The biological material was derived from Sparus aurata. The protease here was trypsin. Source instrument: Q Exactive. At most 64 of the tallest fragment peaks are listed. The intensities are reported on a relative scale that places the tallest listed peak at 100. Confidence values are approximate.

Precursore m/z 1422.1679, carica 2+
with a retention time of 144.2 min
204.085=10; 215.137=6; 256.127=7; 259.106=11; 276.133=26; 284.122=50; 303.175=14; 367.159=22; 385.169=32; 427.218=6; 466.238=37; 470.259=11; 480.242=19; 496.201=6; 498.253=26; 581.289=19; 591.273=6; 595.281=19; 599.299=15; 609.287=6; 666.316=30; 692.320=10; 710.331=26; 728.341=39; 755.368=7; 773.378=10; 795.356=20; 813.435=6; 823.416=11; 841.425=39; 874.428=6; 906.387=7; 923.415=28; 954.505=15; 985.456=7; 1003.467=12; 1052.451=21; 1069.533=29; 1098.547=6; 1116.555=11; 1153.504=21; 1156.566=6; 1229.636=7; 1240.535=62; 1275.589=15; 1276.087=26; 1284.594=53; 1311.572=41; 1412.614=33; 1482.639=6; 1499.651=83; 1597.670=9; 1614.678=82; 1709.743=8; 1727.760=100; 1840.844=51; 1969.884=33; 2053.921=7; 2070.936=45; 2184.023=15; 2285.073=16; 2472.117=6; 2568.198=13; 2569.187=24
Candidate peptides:
- FQPGETLTEILDSTASTEQEAEYQR	confident, 99%
Chemical formula: C121H187N31O48
Precursor mass error: +2.4 ppm
Share of listed intensity explained: 78%
Bond coverage: 20 of 24
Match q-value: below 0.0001
Species: Sparus aurata
Precursor neutral mass: 2842.321 Da
Stretches of unproven order: F1-Q2, P3-E5, Q24-R25
Fragment annotation: int TL = 215.137, b2-NH3 = 259.106, b2 = 276.133, int PGE = 284.122, y2 = 303.175, int PGET = 385.169, y3 = 466.238, int PGETL = 498.253, y4 = 595.281, int PGETLT = 599.299, y5 = 666.316, b7-H2O = 755.368, b7 = 773.378, y6 = 795.356, b8 = 874.428, y7-NH3 = 906.387, y7 = 923.415, y17++ = 985.456, b9 = 1003.467, y8 = 1052.451, b10-H2O = 1098.547, b10 = 1116.555, y9 = 1153.504, b11 = 1229.636, y10 = 1240.535, y23-H2O++ = 1275.589, y23-NH3++ = 1276.087, y23++ = 1284.594, y11 = 1311.572, y12 = 1412.614, y13 = 1499.651, y14 = 1614.678, y15-H2O = 1709.743, y15 = 1727.760, y16 = 1840.844, y17 = 1969.884, y18-NH3 = 2053.921, y18 = 2070.936, y19 = 2184.023, y20 = 2285.073, y23 = 2568.198, y23 M+1 = 2569.187